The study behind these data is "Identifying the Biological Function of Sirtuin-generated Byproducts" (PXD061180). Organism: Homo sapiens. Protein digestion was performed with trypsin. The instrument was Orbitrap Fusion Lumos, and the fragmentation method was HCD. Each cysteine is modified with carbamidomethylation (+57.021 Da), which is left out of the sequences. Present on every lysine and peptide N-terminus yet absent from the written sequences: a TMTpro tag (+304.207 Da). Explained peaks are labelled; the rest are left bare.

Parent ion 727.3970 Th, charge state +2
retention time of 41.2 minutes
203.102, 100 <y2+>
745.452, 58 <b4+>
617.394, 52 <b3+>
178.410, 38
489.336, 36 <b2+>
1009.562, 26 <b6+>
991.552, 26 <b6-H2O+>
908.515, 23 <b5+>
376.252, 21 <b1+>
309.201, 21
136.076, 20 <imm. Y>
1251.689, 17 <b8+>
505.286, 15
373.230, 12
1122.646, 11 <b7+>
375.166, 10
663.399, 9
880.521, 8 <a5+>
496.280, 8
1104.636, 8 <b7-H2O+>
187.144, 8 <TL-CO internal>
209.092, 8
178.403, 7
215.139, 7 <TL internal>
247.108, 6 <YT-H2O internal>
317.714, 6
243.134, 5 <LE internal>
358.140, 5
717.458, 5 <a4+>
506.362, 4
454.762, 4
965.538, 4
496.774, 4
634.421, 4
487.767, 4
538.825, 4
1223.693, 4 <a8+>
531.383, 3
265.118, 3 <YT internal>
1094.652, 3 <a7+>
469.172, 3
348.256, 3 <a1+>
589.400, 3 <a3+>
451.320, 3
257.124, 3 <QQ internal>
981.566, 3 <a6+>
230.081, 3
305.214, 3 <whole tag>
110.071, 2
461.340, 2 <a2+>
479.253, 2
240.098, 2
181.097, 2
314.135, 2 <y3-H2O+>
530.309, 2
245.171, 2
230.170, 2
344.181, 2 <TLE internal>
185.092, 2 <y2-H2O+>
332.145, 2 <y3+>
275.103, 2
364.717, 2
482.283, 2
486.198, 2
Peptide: ALQQYTLEPS
Match probability: 0.99
Close rivals: none close
PTMs: only the fixed ones; Chemical formula: C59[13C]7H105N13[15N]2O21; Error: +0.7 ppm; Intensity explained: 70%; Cleavages seen: 8 of 9; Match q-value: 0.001; Organism: Homo sapiens; Observed mass: 1452.779 Da; Peptide ends: one end was not made by the enzyme; Residues the ladder does not order: P9-S10